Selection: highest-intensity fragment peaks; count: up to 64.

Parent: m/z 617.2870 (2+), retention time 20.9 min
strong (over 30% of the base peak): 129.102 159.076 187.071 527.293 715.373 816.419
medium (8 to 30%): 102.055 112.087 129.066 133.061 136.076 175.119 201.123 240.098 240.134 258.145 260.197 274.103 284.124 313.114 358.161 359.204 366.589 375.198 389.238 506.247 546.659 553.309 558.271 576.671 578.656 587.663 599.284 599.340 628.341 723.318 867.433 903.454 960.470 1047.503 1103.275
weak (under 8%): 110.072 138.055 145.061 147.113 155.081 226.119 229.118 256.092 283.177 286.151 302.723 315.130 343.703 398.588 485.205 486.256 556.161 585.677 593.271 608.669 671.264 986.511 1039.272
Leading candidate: N[+0.9840]ASGSTSTPAPSR
Estimated confidence: 99%
Mods: deamidation on N1 | Share of listed intensity explained: 46% | Organism: Homo sapiens
Fragment assignments: 527.293 [y5], 816.419 [y8], 715.373 [y7], 187.071 [b2], 159.076 [a2], 960.470 [y10], 175.119 [y1], 628.341 [y6], 359.204 [y3], 903.454 [y9], 1047.503 [y11], 313.114 [b4-H2O], 112.087 [imm R-NH3], 274.103 [b3], 145.061 [int SG], 256.092 [b3-H2O]

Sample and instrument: The sample was obtained from Homo sapiens. Precursors were fragmented using HCD.